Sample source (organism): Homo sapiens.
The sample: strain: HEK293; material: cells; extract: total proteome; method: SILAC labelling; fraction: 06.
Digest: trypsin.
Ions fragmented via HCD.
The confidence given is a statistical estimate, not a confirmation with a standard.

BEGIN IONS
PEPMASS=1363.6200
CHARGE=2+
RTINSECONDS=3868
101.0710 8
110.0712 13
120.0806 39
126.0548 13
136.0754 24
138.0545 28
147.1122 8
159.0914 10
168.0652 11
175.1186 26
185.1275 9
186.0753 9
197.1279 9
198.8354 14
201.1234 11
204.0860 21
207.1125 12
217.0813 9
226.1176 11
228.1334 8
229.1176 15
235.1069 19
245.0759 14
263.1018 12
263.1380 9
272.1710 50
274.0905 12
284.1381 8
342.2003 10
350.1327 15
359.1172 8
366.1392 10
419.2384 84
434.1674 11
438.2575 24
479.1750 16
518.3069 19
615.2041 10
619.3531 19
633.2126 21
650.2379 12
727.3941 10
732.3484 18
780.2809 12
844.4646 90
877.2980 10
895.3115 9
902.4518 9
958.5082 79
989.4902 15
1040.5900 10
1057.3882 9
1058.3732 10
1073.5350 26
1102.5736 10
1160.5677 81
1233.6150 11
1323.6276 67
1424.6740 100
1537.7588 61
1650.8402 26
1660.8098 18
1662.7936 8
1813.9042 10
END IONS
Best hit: SFDENGFDYLLTYSDNPQTVFPR as its M+1 isotope (prob. 90%)
Mods: none
Elemental formula: C124H173N29O41
Calculated monoisotopic mass: 2724.2344 Da
Bond coverage: 18 of 22
Organism: Homo sapiens
Precursor neutral mass: 2725.225 Da (M+1 peak)
Order not fixed by the main ion series: S1-F2, N5-G6, F7-D8, P17-Q18
Peak annotations: Q immonium = 101.0710, F immonium = 120.0806, Y immonium = 136.0754, y1 = 175.1186, internal TV = 201.1234, a2 = 207.1125, internal DE-CO = 217.0813, internal PQ = 226.1176, b2 = 235.1069, internal DE = 245.0759, internal FD = 263.1018, y2 = 272.1710, b3 = 350.1327, internal DEN = 359.1172, y3 = 419.2384, internal NGFD = 434.1674, b4 = 479.1750, y4 = 518.3069, y5 = 619.3531, b6-NH3 = 633.2126, b6 = 650.2379, b7-NH3 = 780.2809, y7 = 844.4646, b8-NH3 = 895.3115, y8 = 958.5082, b9-H2O = 1057.3882, b9-NH3 = 1058.3732, y9 = 1073.5350, y10 = 1160.5677, y11 = 1323.6276, y12 = 1424.6740, y13 = 1537.7588, y14 = 1650.8402, y15 = 1813.9042